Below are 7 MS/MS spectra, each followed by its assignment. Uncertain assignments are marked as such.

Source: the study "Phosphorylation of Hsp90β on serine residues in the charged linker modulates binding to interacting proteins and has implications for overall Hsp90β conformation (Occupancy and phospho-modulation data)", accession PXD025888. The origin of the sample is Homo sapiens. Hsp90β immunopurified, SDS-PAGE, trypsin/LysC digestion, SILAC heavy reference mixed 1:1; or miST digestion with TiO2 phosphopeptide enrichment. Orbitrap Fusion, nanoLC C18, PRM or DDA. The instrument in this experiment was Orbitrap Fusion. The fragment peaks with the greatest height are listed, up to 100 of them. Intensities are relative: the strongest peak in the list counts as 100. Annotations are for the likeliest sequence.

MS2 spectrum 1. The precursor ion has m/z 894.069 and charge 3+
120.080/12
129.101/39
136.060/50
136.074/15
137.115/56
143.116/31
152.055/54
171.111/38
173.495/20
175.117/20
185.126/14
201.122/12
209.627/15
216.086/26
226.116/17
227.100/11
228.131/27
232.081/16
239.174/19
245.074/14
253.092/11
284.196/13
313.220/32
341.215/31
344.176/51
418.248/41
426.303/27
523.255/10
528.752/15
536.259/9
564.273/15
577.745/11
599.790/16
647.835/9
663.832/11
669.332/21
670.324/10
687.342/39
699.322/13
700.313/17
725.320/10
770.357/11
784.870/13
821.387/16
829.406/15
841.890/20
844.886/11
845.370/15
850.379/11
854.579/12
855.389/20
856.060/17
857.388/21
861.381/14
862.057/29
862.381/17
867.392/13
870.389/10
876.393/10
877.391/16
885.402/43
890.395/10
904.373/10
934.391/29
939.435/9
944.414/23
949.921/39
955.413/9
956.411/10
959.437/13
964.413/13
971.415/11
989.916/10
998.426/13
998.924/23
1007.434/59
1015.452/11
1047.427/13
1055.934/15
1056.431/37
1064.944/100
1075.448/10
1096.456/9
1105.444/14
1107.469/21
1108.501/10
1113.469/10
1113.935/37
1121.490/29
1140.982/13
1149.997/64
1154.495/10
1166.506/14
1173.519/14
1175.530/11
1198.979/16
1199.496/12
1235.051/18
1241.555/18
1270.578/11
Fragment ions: 143.12 a2 | 171.11 b2 | 175.12 y1 | 209.63 y3^2 | 228.13 internal-GLG | 245.07 internal-DE | 284.20 b3 | 313.22 a4 | 341.22 b4 | 344.18 y6^2 | 418.25 y3 | 528.75 y10-H3PO4^2 | 564.27 y11-H3PO4^2 | 577.75 y10^2 | 599.79 y12-H3PO4^2 | 663.83 y13-H3PO4^2 | 669.33 y6-H2O | 670.32 y6-NH3 | 687.34 y6 | 784.87 y15-H3PO4^2 | 841.89 y16-H3PO4^2 | 885.40 y17-H3PO4^2 | 934.39 y17^2 | 949.92 y18-H3PO4^2 | 989.92 y18-H2O^2 | 998.92 y18^2 | 1007.43 y19-H3PO4^2 | 1047.43 y19-H2O^2 | 1056.43 y19^2 | 1064.94 y20-H3PO4^2 | 1105.44 y20-NH3^2 | 1113.94 y20^2 | 1121.49 y21-H3PO4^2 | 1150.00 y22-H3PO4^2 | 1154.50 y10 | 1198.98 y22^2 | 1199.50 y22^2+i | 1235.05 y24-H3PO4^2
Call: LGLGLDDESNNQQAAATQS(ph)PGDSRR
Probability: 90%
Runners-up: LGLGLDDESNNQQAAAT(ph)QSPGDSRR 10%
The fragments leave the site open.

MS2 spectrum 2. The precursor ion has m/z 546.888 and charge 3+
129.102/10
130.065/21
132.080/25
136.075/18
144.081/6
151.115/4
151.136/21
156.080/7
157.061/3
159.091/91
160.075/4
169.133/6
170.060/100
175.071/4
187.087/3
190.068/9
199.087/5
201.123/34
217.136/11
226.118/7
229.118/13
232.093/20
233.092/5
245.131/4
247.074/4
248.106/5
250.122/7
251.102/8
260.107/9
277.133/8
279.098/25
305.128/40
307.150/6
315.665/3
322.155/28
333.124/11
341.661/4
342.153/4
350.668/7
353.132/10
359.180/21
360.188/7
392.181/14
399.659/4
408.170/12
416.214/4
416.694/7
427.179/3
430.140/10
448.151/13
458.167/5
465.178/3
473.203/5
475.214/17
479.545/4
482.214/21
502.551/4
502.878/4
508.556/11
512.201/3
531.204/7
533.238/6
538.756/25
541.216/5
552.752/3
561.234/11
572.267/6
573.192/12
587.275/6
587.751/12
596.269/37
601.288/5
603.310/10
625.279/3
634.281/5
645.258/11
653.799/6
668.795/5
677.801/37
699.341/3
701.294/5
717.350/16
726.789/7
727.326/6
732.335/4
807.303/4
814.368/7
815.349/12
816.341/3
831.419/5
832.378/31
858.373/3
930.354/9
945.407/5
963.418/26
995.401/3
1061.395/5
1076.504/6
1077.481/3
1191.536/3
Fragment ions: 136.08 imm(Y) | 159.09 imm(W) | 175.07 y2-H3PO4 | 201.12 internal-DL-CO | 217.14 internal-LM-CO | 229.12 internal-DL | 232.09 y3-H3PO4 | 233.09 y3-H3PO4+i | 245.13 internal-LM | 247.07 internal-MD | 251.10 internal-YD-CO | 279.10 internal-YD | 322.16 a2 | 359.18 y7-H3PO4^2 | 360.19 y4-H3PO4 | 392.18 internal-YDL | 399.66 y7-NH3^2 | 408.17 y7^2 | 416.69 y8-H3PO4^2 | 458.17 y4 | 465.18 b3 | 473.20 internal-DNKD | 475.21 y5-H3PO4 | 482.21 y9-H3PO4^2 | 531.20 y9^2 | 538.76 y10-H3PO4^2 | 541.22 p-NH3^3 | 573.19 y5 | 587.75 y10^2 | 596.27 y11-H3PO4^2 | 603.31 y6-H3PO4 | 645.26 y11^2 | 677.80 y12-H3PO4^2 | 701.29 y6 | 717.35 y7-H3PO4 | 726.79 y12^2 | 832.38 y8-H3PO4 | 930.35 y8 | 963.42 y9-H3PO4 | 1061.40 y9 | 1076.50 y10-H3PO4 | 1191.54 y11-H3PO4
Call: WYDLMDNKDKGS(ph)S
Probability: 70%
Runners-up: WYDLMDNKDKGSS(ph) 30%
The fragments leave the site open.

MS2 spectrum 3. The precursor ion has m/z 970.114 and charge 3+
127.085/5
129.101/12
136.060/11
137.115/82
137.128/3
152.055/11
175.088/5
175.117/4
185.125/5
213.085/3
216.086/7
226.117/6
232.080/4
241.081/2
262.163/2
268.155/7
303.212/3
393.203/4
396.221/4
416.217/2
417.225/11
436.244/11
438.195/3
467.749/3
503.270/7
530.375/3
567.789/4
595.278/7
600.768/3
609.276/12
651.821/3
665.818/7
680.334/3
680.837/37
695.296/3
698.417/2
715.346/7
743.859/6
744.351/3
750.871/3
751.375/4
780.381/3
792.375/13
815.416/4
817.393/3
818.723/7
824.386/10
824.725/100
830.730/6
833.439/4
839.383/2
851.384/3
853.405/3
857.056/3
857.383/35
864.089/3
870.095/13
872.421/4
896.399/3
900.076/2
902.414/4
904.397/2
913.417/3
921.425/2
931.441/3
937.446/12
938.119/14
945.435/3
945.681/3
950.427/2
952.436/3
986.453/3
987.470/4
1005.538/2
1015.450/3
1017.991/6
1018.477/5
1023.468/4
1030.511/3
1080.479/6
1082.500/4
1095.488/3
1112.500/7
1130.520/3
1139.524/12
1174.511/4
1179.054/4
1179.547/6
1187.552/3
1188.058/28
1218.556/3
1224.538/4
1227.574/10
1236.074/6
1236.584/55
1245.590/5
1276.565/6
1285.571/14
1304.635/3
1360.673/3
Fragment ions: 175.09 a2 | 185.13 y1 | 396.22 y3 | 417.23 y7^2 | 436.24 b4 | 438.20 internal-PPGGE | 467.75 y8^2 | 503.27 y9^2 | 567.79 y10^2 | 680.84 y12^2 | 715.35 y13-H3PO4^2 | 743.86 y14-H3PO4^2 | 744.35 y14-H3PO4^2+i | 815.42 y7-H2O | 817.39 y15-H3PO4^2 | 833.44 y7 | 857.38 y15-H2O^2 | 937.45 p-H3PO4^3 | 950.43 b10 | 1005.54 y9 | 1017.99 y19-H3PO4^2 | 1018.48 y19-H3PO4^2+i | 1023.47 y18^2 | 1082.50 y20-H3PO4^2 | 1139.52 y22-H3PO4^2 | 1188.06 y23-H3PO4^2 | 1236.58 y24-H3PO4^2 | 1245.59 y11-H2O | 1276.57 y24-H2O^2 | 1285.57 y24^2 | 1304.64 y25-H3PO4^2 | 1360.67 y12
Call: AMK(+8)PPGGESSNLFGS(ph)PEEATPSSR(+10)PNR(+10)
Probability: 99%
Runners-up: none in contention

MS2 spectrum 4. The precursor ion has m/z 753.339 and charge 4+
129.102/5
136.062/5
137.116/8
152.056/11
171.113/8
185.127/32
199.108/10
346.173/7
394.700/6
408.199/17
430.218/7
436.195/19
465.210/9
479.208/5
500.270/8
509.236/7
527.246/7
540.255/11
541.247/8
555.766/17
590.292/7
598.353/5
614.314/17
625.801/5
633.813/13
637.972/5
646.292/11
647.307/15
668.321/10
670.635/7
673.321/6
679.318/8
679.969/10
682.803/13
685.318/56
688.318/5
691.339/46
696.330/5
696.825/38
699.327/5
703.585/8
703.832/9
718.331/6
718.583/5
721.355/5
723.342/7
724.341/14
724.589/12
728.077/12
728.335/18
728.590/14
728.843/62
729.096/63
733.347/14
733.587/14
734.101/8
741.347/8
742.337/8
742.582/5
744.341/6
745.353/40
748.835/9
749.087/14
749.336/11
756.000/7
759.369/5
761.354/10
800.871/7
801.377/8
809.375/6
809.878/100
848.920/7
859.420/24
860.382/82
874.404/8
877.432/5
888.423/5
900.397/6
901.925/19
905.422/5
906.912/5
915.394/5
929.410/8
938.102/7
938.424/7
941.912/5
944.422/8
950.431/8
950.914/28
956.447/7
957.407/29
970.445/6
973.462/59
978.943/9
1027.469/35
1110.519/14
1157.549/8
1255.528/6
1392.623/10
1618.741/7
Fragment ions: 171.11 a2 | 185.13 y1 | 199.11 b2 | 346.17 b7-H3PO4^2 | 394.70 b8-H3PO4^2 | 430.22 b9-H3PO4^2 | 436.20 internal-PGSGH | 479.21 b9^2 | 500.27 y4 | 509.24 internal-PEGPGA | 555.77 y9^2 | 614.31 y5 | 668.32 y12^2 | 679.97 b21^3 | 685.32 y20^3 | 688.32 y13-NH3^2 | 691.34 b7-H3PO4 | 696.33 b15-H3PO4^2 | 728.08 y28^4 | 728.34 y6-NH3 | 728.84 p-H3PO4^4 | 729.10 p-H3PO4^4+i | 741.35 y22^3 | 745.35 y6 | 748.84 p-H2O^4 | 749.09 p-NH3^4 | 749.34 p-NH3^4+i | 756.00 b23^3 | 761.35 y14^2 | 801.38 y15-NH3^2 | 859.42 b9-H3PO4 | 860.38 y7 | 901.93 b20-H3PO4^2 | 906.91 y17^2 | 915.39 b19^2 | 929.41 a9 | 941.91 b20-H2O^2 | 950.43 y18^2 | 950.91 b20^2 | 957.41 b9 | 970.45 y28^3 | 973.46 y8 | 978.94 y19^2 | 1027.47 y20^2 | 1110.52 y9 | 1157.55 b13-H3PO4 | 1255.53 b13
Call: TPEGR(+10)AS(ph)PAPGSGHPEGPGAHLDMNSLDR(+10)
Probability: 85%
Runners-up: T(ph)PEGR(+10)ASPAPGSGHPEGPGAHLDMNSLDR(+10) 10%
The fragments leave the site open.

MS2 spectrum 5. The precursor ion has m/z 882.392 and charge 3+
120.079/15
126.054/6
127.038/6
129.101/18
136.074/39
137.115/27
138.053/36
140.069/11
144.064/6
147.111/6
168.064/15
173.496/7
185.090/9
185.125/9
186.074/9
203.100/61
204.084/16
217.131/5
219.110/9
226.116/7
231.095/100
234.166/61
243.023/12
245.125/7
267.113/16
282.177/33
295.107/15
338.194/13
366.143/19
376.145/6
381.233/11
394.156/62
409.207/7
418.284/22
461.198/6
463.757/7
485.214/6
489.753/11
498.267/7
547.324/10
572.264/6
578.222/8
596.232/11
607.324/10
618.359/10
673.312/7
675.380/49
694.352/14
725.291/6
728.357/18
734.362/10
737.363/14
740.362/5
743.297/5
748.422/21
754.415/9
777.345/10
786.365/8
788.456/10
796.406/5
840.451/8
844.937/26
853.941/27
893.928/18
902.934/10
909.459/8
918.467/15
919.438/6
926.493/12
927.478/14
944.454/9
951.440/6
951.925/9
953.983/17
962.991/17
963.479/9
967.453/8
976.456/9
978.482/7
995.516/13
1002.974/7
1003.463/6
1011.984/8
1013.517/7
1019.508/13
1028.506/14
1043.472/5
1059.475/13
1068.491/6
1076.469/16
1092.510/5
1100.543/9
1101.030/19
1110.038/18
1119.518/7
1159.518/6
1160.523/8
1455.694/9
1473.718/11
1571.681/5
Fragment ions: 120.08 imm(F) | 136.07 imm(Y) | 185.13 y1 | 203.10 a2 | 231.10 b2 | 282.18 y2 | 338.19 y6^2 | 366.14 internal-YMA | 376.15 b3-H2O | 381.23 internal-FPK(+8) | 394.16 b3 | 418.28 y3 | 547.32 y4 | 578.22 b5-H2O | 596.23 b5 | 607.32 internal-PK(+8)PFE | 618.36 y5 | 675.38 y6 | 725.29 b6-H2O | 743.30 b6 | 902.93 y16-H3PO4^2 | 951.93 y16^2 | 976.46 b8 | 1011.98 y18-H3PO4^2
Call: TEYMAFPK(+8)PFES(ph)S(ph)SSIGAEK(+8)PR(+10)
Probability: 25%
Runners-up: TEYMAFPK(+8)PFESS(ph)S(ph)SIGAEK(+8)PR(+10) 20%; TEYMAFPK(+8)PFES(ph)SS(ph)SIGAEK(+8)PR(+10) 20%; TEYMAFPK(+8)PFESSS(ph)S(ph)IGAEK(+8)PR(+10) 10%
The fragments leave the site open.

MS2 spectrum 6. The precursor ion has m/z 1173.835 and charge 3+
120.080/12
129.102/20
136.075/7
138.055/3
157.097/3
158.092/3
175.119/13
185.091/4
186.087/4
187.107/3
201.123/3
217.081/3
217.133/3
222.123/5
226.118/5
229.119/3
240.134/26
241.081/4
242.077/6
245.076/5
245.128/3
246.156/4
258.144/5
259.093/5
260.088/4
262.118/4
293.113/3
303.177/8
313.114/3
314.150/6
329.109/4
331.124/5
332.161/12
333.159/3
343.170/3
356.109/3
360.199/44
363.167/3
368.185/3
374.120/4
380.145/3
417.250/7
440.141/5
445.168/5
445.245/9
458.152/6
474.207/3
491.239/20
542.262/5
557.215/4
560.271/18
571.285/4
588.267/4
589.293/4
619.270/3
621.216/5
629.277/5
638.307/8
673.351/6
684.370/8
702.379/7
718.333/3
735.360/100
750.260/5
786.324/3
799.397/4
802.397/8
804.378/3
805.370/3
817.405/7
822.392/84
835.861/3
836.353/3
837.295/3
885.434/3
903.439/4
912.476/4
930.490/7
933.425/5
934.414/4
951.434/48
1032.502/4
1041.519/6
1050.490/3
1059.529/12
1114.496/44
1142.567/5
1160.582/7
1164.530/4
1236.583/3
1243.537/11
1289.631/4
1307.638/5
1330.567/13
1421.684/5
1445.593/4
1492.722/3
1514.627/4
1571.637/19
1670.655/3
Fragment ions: 120.08 imm(F) | 129.10 internal-VG-CO | 136.08 imm(Y) | 157.10 internal-VG | 158.09 y1-NH3 | 175.12 y1 | 185.09 internal-PS | 186.09 internal-NA | 201.12 internal-ID-CO | 217.08 internal-SE | 217.13 internal-PF-CO | 229.12 internal-ID | 240.13 b2-H2O | 242.08 internal-GSD-H2O | 245.13 internal-PF | 246.16 y2 | 258.14 b2 | 260.09 internal-GSD | 262.12 internal-FN | 293.11 internal-EY | 303.18 y3 | 314.15 internal-PSF-H2O | 331.12 internal-AGSD | 332.16 internal-PSF | 333.16 internal-FNA | 343.17 y4-NH3 | 360.20 y4 | 363.17 internal-TFN | 368.19 y7^2 | 380.15 internal-SEY | 445.25 internal-PSFI | 474.21 y5-NH3 | 491.24 y5 | 560.27 internal-PSFID | 571.29 b5-H2O | 589.29 b5 | 638.31 y6 | 673.35 internal-PSFIDL | 684.37 b6-H2O | 702.38 b6 | 718.33 y7-NH3 | 735.36 y7 | 786.32 y15-H3PO4^2 | 799.40 b7-H2O | 804.38 y8-H2O | 805.37 y8-NH3 | 817.41 b7 | 822.39 y8 | 835.86 y16-H3PO4^2 | 836.35 y16-H3PO4^2+i | 912.48 b8-H2O | 930.49 b8 | 933.43 y9-H2O | 934.41 y9-NH3 | 951.43 y9 | 1041.52 b9-H2O | 1059.53 b9 | 1114.50 y10 | 1142.57 b10-H2O | 1160.58 b10 | 1243.54 y11 | 1289.63 b11-H2O | 1307.64 b11 | 1330.57 y12 | 1421.68 b12 | 1445.59 y13 | 1492.72 b13 | 1514.63 y14-H3PO4 | 1571.64 y15-H3PO4
Call: EKPSFIDLETFNAGSDVGS(ph)DSEYESPFMGGAR
Probability: 98%
Runners-up: none in contention

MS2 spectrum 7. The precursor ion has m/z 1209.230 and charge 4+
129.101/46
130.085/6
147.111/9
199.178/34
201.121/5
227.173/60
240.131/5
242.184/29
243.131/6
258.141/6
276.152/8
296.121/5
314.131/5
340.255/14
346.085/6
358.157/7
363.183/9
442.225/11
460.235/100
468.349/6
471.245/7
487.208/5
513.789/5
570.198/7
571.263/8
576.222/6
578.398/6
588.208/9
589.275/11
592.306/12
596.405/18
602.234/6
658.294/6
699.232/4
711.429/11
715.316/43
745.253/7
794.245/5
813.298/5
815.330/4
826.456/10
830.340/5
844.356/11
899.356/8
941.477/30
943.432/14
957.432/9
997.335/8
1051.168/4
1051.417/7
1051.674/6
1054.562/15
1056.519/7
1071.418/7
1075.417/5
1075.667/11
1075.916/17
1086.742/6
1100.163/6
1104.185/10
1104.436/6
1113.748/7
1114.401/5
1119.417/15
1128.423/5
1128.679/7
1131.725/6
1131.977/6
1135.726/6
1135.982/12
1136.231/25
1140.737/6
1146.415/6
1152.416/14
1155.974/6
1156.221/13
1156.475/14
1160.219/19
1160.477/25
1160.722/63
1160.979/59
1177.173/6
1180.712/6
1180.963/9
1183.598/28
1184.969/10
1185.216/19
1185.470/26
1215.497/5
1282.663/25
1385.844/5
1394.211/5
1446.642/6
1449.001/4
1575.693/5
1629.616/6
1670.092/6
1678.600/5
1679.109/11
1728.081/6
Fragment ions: 129.10 y1-H2O | 130.09 y1-NH3 | 147.11 y1 | 199.18 a2 | 227.17 b2 | 242.18 internal-IK | 243.13 internal-LE | 258.14 y2-H2O | 276.15 y2 | 296.12 internal-EPS-H2O | 314.13 internal-EPS | 340.26 b3 | 346.09 internal-DDD | 358.16 y7-H3PO4^2 | 363.18 y3 | 442.23 y4-H2O | 460.24 y4 | 468.35 b4 | 471.25 b8^2 | 487.21 internal-KQDD | 571.26 y5-H2O | 576.22 internal-PAYED | 578.40 b5-H2O | 589.28 y5 | 592.31 b10^2 | 596.41 b5 | 658.29 y6-H3PO4 | 711.43 b6 | 715.32 y7-H3PO4 | 794.25 y14-H3PO4^2 | 813.30 y7 | 826.46 b7 | 830.34 y8-H3PO4 | 941.48 b8 | 997.34 y9-H3PO4 | 1054.56 b9 | 1183.60 b10 | 1282.66 b11 | 1728.08 y28^2
Call: LLIKQDDDLEVPAYEDIFRDEEEDEEHS(ph)GNDS(ph)DGS(ph)EPSEK
Probability: 95%
Runners-up: none in contention